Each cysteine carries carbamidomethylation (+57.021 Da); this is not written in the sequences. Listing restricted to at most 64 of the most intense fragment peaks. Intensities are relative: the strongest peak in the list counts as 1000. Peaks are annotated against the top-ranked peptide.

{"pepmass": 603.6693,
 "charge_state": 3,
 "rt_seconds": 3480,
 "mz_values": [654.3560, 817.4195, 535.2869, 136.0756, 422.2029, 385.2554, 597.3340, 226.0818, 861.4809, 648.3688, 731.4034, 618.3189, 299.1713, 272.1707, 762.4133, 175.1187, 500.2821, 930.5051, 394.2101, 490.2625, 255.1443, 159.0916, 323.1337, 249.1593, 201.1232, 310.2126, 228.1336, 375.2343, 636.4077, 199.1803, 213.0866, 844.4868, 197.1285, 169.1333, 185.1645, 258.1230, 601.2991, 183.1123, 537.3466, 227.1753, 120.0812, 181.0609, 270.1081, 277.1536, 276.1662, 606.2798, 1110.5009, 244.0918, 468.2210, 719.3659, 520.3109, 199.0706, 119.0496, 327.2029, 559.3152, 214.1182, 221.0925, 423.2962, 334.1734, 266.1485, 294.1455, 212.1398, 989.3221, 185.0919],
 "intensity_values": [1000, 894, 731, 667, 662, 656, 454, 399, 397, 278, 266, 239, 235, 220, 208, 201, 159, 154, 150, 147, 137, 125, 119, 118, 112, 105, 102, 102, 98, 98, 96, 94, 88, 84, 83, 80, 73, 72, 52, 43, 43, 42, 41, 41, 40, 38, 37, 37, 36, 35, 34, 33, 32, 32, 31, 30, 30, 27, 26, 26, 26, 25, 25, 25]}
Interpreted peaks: y6 at 654.3560; y7 at 817.4195; b5-H2O at 535.2869; Y immonium at 136.0756; b4-H2O at 422.2029; y3 at 385.2554; y5 at 597.3340; b2-H2O at 226.0818; b8-H2O at 861.4809; b6-H2O at 648.3688; y5(2+) at 299.1713; y2 at 272.1707; b7-H2O at 762.4133; y1 at 175.1187; y4 at 500.2821; y8 at 930.5051; int NVLY at 490.2625; y2-NH3 at 255.1443; b3-H2O at 323.1337; int LY-CO at 249.1593; int PVI at 310.2126; int LN at 228.1336; int PVILNV at 636.4077; int IL-CO at 199.1803; int PD at 213.0866; int PV at 197.1285; int PV-CO at 169.1333; int IL at 227.1753; int GPD at 270.1081; int LY at 277.1536; b2 at 244.0918; int LNV at 327.2029; int NV at 214.1182; int YG at 221.0925; int PVIL at 423.2962; int LYG at 334.1734; int PD-CO at 185.0919
First choice: (ac)-SNPVILNVLYGPDLPR
Estimated confidence: firm, 99%
Modifications: acetylation on the N-terminus | Mass error: +1.6 ppm | Backbone bonds with an ion: 9 of 15 | From protein: Pregnancy-specific beta-1-glycoprotein 9 (PSG9, Q00887) | Organism: Homo sapiens

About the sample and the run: Organism: Homo sapiens. For digestion, trypsin was used. Fragment ions were generated by HCD.